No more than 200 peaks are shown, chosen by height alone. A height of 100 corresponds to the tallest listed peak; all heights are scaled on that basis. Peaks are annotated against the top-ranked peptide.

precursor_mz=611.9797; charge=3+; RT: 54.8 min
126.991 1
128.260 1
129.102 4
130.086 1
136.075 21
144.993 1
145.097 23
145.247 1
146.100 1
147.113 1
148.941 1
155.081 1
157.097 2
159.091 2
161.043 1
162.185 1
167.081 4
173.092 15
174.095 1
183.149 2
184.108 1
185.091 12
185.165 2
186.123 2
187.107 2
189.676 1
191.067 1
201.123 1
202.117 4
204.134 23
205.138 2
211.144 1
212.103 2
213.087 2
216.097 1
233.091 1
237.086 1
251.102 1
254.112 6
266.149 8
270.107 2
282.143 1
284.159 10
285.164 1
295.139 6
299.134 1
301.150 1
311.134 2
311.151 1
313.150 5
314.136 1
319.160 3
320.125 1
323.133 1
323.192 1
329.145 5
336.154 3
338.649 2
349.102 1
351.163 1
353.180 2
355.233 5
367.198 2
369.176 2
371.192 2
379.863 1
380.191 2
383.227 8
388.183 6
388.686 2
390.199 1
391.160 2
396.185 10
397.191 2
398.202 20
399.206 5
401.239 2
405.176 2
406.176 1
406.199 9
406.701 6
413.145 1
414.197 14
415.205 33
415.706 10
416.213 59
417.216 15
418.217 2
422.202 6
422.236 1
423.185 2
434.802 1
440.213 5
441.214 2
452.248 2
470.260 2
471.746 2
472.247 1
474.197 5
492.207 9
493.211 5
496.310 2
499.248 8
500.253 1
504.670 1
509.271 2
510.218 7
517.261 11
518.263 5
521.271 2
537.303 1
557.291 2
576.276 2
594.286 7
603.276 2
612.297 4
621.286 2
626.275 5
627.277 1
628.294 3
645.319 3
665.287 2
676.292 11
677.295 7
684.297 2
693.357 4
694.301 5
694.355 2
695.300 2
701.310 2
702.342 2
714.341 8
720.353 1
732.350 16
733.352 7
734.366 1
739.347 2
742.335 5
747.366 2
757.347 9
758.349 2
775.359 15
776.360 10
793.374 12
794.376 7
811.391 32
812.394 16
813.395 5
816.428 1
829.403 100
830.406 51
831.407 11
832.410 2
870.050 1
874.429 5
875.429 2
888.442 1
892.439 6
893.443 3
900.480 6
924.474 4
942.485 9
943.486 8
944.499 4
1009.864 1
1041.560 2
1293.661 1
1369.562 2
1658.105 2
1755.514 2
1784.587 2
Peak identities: y8 829.40 | y4 416.21 | y8+i 830.41 | y8²⁺ 415.21 | y8-H2O 811.39 | y2 204.13 | a2 145.10 | imm. Y 136.08 | y4-H2O 398.20 | y8-H2O+i 812.39 | y7 732.35 | b2 173.09 | b8-H2O 775.36 | y4+i 417.22 | PSQT internal 414.20 | SP internal 185.09 | b8 793.37 | b7-H2O 676.29 | y8+2i 831.41 | y5 517.26 | y8²⁺+i 415.71 | b8-H2O+i 776.36 | PSV internal 284.16 | y9 942.49 | y8-H2O²⁺ 406.20 | b5-H2O 492.21 | PSVV internal 383.23 | y7-H2O 714.34 | PSV-H2O internal 266.15 | y9+i 943.49 | y5-H2O 499.25 | b8+i 794.38 | b7-H2O+i 677.30 | y7+i 733.35 | b5 510.22 | PSQ-H2O internal 295.14 | b9 892.44 | y8-H2O²⁺+i 406.70 | b9-H2O 874.43 | b7 694.30 | PSQ internal 313.15 | y8-H2O+2i 813.40 | y5+i 518.26 | b5-H2O+i 493.21 | y4-H2O+i 399.21 | PSQTPD internal 626.28 | y1-H2O 129.10 | SP-H2O internal 167.08 | y9-H2O 924.47 | y6-NH3 628.29 | y6 645.32 | b3 336.15 | y3 319.16 | b9+i 893.44 | b9-H2O+i 875.43 | PSVVL internal 496.31 | y10 1041.56 | SP-CO internal 157.10 | PD internal 213.09 | SPSV internal 371.19 | b4-H2O 405.18 | y9²⁺ 471.75 | b7+i 695.30 | PDG internal 270.11 | y8+3i 832.41 | b4 423.19 | LP-CO internal 183.15 | y2-H2O 186.12 | y2-NH3 187.11 | y2+i 205.14 | y4+2i 418.22 | SQ internal 216.10 | PSQTPD internal+i 627.28 | YS-H2O internal 233.09 | LP internal 211.14 | y9²⁺+i 472.25 | YS internal 251.10 | PSV internal+i 285.16 | TPD internal 314.14 | y5-H2O+i 500.25 | y3-H2O 301.15 | b2-H2O 155.08 | b2+i 174.10 | a2+i 146.10 | y1 147.11 | y1-NH3 130.09
Candidate: TAYSSPSVVLPSQTPDGK, probability 99%
Modified residues: none | Chemical formula: C80H128N20O29 | Share of listed intensity explained: 80% | Backbone bonds with an ion: 15 of 17 | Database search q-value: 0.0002 | Organism: Saccharomyces cerevisiae | Residues whose order the peaks leave open: T1-A2, P6-S7

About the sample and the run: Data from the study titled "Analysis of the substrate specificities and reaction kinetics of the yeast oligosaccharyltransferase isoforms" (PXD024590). The sample is from Saccharomyces cerevisiae. Experimental condition: strain: BY4742 derivative; material: purified oligosaccharyltransferase complex; genotype: OST3 complex only (ost6 deletion, OST3 overexpression, OST4-1D4 tag); extract: tryptic peptides, EndoH deglycosylated. The proteins underwent trypsin digestion. The peptide ions were fragmented by HCD; the mass spectrometer was Q Exactive.